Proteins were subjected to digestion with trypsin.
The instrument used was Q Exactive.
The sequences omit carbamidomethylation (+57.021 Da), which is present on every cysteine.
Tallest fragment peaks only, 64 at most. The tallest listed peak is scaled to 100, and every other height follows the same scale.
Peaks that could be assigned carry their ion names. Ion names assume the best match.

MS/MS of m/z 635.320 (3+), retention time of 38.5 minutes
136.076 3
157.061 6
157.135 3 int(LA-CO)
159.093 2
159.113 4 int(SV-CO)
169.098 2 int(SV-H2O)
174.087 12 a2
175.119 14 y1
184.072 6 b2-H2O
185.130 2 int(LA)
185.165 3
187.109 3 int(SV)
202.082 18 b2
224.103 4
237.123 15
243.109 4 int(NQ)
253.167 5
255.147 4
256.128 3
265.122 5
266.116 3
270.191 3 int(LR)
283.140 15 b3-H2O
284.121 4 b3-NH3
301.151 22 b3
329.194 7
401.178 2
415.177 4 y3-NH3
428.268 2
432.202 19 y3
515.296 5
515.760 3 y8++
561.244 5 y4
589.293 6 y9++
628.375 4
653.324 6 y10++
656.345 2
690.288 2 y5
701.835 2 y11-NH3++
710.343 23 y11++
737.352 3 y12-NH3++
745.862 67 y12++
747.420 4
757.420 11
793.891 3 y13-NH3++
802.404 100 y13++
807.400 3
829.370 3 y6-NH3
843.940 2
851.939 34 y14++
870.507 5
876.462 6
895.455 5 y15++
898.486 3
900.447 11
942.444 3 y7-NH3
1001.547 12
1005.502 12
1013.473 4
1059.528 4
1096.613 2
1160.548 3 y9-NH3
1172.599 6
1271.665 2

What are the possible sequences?
NSVLANQFALREEPCR
Conf.: 0.99
Probably co-isolated: TGNQIEISVPGR (2+), giving y3 329.19, b4 401.18, y5 515.30, y6 628.38, y7 757.42, y8 870.51